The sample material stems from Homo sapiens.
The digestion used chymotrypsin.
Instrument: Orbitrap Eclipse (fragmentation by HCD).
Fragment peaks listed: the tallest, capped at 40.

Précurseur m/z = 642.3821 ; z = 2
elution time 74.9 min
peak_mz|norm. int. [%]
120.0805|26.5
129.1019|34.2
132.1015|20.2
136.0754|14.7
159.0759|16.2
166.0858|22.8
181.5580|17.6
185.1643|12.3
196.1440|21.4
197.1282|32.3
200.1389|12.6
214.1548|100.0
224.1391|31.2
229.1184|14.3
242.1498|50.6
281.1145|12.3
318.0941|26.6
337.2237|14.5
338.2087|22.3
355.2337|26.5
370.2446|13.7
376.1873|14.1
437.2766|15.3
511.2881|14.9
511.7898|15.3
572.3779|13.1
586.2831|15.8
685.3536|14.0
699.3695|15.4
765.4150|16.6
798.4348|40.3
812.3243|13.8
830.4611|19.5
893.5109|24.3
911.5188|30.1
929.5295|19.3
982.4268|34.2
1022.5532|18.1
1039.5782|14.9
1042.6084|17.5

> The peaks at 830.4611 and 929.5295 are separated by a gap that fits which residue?
Delta = 99.0684; match: valine (V) (residue mass 99.0684).

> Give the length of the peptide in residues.
11 amino acid residues.

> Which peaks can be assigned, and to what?
132.1015	y1 +L
572.3779	y5
830.4611	y7 +EE
929.5295	y8 +V
1042.6084	y9 +I
242.1498	b2 +QI
355.2337	b3 +I
911.5188	b8
1039.5782	b9 +Q
224.1391	b2-18
337.2237	b3-18
338.2087	b3-17
437.2766	b4-17
765.4150	b7-18
893.5109	b8-18
1022.5532	b9-17
511.2881	b9-18(2+)
214.1548	a2
200.1389	internal AK
229.1184	internal VE
370.2446	internal KQI
511.7898	b9-18(2+) isotope

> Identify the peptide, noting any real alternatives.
{"QIIVEEAKQIL": "99%"}